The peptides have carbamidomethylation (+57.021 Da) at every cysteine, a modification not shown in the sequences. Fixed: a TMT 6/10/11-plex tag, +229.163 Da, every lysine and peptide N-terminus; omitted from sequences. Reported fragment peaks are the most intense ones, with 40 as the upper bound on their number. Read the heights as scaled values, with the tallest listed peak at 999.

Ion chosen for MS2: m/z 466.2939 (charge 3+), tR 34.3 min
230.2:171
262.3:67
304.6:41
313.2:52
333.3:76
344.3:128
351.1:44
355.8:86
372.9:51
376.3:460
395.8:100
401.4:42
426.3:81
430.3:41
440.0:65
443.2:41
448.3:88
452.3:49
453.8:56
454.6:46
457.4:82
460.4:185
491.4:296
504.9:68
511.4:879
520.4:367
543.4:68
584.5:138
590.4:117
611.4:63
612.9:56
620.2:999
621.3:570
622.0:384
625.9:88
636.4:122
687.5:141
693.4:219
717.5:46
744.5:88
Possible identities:
- GRPLGPVDK [99%]
Modifications: only the fixed ones
Molecular formula: C57[13C]8H111N15[15N]2O16
Monoisotopic mass: 1395.8604 Da
Mass error: -0.4 ppm
Matched intensity: 42%
Backbone bonds with an ion: 6 of 8
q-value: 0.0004
Order not fixed by the main ion series: G1-R2, P3-L4
Peaks accounted for: 344.3 -> y4++ | 355.8 -> b5++ | 372.9 -> y5++ | 376.3 -> y1 | 426.3 -> b2-NH3 | 443.2 -> b2 | 453.8 -> b7++ | 460.4 -> parent-H2O+++ | 491.4 -> y2 | 511.4 -> b8++ | 590.4 -> y3 | 687.5 -> y4 | 693.4 -> b5-NH3 | 744.5 -> y5

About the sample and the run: Source organism: Homo sapiens. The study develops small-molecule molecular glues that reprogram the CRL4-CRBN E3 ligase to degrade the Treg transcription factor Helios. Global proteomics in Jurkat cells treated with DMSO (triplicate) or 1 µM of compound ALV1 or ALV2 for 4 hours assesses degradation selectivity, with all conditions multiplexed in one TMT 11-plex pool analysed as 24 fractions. Sample conditions: run type: fraction series; strain: Jurkat; material: cells; health: T-cell acute lymphoblastic leukemia cell line; time: 4 hours; tmt channels: vehicle (DMSO) x3, ALV1 1 µM, ALV2 1 µM; fraction: 23. The proteins underwent trypsin digestion. Acquisition details: instrument Orbitrap Fusion Lumos, fragmentation CID. Expect fragment mass errors of up to 0.5 m/z.